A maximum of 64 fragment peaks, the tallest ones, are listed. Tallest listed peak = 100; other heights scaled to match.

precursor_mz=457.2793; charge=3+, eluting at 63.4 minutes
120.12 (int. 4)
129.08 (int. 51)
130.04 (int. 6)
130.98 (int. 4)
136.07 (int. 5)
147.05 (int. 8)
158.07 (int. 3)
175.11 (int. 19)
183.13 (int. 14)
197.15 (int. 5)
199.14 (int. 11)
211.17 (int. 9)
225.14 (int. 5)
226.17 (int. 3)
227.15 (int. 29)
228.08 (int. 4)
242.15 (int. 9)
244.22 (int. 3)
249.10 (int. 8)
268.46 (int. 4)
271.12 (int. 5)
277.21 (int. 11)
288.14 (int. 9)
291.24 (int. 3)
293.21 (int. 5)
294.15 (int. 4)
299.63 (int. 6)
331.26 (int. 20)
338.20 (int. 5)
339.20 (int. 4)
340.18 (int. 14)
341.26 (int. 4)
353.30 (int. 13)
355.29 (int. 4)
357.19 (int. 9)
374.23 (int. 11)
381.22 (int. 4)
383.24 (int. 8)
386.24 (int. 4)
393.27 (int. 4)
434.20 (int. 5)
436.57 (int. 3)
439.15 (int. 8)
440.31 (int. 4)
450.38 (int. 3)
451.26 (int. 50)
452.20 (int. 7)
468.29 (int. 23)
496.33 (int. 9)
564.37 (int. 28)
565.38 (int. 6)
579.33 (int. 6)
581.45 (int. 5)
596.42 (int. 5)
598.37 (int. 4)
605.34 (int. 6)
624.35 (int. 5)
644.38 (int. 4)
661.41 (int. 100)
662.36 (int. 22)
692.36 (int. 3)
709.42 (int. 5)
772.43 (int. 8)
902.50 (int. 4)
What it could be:
* LKPELQPLYIR [50%]
* LKPELQPLYLR [50%]
The sequence fits with Ile and with Leu.
Neutral mass: 1368.816 Da
Fragment annotation, taking the likeliest candidate: 136.07 = immonium Y, 158.07 = y(1)-NH3, 175.11 = y(1), 225.14 = b(2)-NH3, 242.15 = b(2), 271.12 = y(2)-NH3, 288.14 = y(2), 291.24 = b(5)^2, 331.26 = y(5)^2, 355.29 = b(6)^2, 434.20 = y(3)-NH3, 451.26 = y(3), 452.20 = y(3) M+1, 468.29 = b(4), 564.37 = y(4), 565.38 = y(4) M+1, 581.45 = b(5), 598.37 = b(10)^2, 644.38 = y(5)-NH3, 661.41 = y(5), 662.36 = y(5) M+1, 709.42 = b(6), 902.50 = y(7)

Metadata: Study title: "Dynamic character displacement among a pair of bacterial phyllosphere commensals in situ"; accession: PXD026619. The study's record names Rhizobium sp. Leaf68 and Sphingomonas sp. Leaf257. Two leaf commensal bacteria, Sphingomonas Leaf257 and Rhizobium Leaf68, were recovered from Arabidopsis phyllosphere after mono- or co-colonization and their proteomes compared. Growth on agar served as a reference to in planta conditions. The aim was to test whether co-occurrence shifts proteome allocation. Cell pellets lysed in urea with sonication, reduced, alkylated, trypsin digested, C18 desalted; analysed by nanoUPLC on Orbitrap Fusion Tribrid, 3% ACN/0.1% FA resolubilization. Enzymatic digestion was performed using trypsin. Instrument: Orbitrap Fusion; fragmentation: HCD. The fragment scans are low resolution (about ±0.5 m/z).